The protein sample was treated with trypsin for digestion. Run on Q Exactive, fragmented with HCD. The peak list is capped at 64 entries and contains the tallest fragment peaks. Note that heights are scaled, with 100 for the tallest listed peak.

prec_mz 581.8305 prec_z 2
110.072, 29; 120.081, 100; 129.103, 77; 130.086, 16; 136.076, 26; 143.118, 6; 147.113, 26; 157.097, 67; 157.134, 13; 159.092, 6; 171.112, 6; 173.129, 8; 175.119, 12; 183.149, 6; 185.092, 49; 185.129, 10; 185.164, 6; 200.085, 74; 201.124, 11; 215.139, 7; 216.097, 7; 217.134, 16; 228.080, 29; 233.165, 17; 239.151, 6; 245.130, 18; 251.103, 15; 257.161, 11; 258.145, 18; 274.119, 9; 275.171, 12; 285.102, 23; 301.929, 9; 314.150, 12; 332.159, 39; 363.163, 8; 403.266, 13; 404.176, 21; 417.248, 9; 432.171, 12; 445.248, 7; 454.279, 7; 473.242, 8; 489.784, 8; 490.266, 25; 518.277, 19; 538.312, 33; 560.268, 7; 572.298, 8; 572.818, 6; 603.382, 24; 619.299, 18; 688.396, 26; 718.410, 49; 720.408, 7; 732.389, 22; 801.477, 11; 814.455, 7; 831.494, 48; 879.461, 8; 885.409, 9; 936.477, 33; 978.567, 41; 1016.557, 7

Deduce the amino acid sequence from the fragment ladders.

The precursor's neutral mass is 1161.646 Da, given m/z 581.8305 and charge 2+.

Stepping through the y ions from the C-terminus, beginning from water plus a proton (19.018):
y1 147.113: +128.095 = K
y2 275.171: +128.058 = Q
y3 403.266: +128.095 = K
y5 603.382: +200.116 = a gap (could be L/I + S, or T + V, in either order)
y6 718.410: +115.028 = D
y7 831.494: +113.084 = L/I
y8 978.567: +147.073 = F
Last y ion to whole peptide (MH+): 184.09 = a gap (could be P + S, in either order)

b ions read from the N-terminal end; the starting point is a proton (1.007):
b2 185.092: +184.085 = a gap (could be P + S, in either order)
b3 332.159: +147.067 = F
b4 445.248: +113.089 = L/I
b5 560.268: +115.020 = D
b ion 1016.557: +456.289 = a gap, not read here
Final b -> MH+ less water: 128.09 = K

Result: {184.085}FLD{200.116}KQK, incomplete where a mass is shown. Mass does not tell L from I, so L stands for either.

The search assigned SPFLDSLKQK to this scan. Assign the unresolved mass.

SP weighs 184.085, for the gap of 184.085.
SL weighs 200.116, for the gap of 200.116.
Peptide mass: 1161.639 Da (calculated).

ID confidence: very high
Peaks accounted for: 120.08 [F immonium], 129.10 [y1-18], 130.09 [y1-17], 147.11 [y1], 157.10 [a2], 173.13 [int SL-28], 185.09 [b2], 201.12 [int SL], 217.13 [int PF-28], 245.13 [int PF], 257.16 [y2-18], 258.15 [y2-17], 275.17 [y2], 314.15 [b3-18], 332.16 [b3], 403.27 [y3], 417.25 [a4], 445.25 [b4], 473.24 [int PFLD], 489.78 [y8(2+)], 538.31 [y9(2+)], 560.27 [b5], 572.82 [p-18(2+)], 603.38 [y5], 718.41 [y6], 814.46 [y7-17], 831.49 [y7], 978.57 [y8], 1016.56 [b9]